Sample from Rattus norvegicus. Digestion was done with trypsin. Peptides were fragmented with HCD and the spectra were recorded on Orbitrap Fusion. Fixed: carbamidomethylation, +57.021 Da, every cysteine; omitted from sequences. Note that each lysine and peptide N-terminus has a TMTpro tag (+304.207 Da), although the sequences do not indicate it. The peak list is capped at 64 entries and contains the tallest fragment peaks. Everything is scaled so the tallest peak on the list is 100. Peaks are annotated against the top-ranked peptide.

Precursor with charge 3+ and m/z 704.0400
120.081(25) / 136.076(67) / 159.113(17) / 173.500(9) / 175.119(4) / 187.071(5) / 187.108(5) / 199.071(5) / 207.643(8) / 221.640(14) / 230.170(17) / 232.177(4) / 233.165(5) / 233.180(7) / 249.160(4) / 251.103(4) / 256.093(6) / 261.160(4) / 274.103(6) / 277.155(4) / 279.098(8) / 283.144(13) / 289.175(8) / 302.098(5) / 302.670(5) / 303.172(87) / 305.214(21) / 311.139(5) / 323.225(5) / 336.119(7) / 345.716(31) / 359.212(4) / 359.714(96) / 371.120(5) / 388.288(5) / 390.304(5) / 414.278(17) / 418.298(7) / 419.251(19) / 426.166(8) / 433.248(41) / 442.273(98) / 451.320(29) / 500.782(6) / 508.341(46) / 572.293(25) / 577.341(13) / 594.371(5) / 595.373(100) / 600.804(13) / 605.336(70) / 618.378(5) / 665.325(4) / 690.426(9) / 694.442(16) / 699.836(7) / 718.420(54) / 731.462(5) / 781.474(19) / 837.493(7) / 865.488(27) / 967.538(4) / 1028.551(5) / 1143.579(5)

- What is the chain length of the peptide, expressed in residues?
  A total of 13 residues.

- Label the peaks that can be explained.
  y3 = 595.373 | b1 = 442.273 | b3^2 = 359.714 | b2^2 = 303.172 | b2 = 605.336 | imm(Y) = 136.076 | b3 = 718.420 | y2 = 508.341 | b4^2 = 433.248 | y1 = 451.320 | b4 = 865.488 | imm(F) = 120.081 | b6^2 = 572.293 | intact tag = 305.214 | y5 = 781.474 | int SV-CO = 159.113 | a1 = 414.278 | y4 = 694.442 | b1^2 = 221.640 | int FY-CO = 283.144 | a2 = 577.341 | b7^2 = 600.804 | a3 = 690.426 | int YD = 279.098 | int FYD = 426.166 | a4 = 837.493 | b9-H2O^2 = 699.836 | int YDG = 336.119 | int GES = 274.103 | int GES-H2O = 256.093 | int SV = 187.108 | int DGE = 302.098 | int FY = 311.139 | b6 = 1143.579 | b5 = 1028.551 | int LF-CO = 233.165 | int GE = 187.071 | b8^2 = 665.325 | y7 = 967.538 | int YL = 277.155 | int LF = 261.160 | int YL-CO = 249.160 | int YD-CO = 251.103

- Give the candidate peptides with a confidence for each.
  HYLFYDGESVSGK
Match confidence: 0.99

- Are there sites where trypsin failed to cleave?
  No site was missed.

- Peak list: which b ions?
  b1, b2, b3, b4, b5, b6, b7 and b8.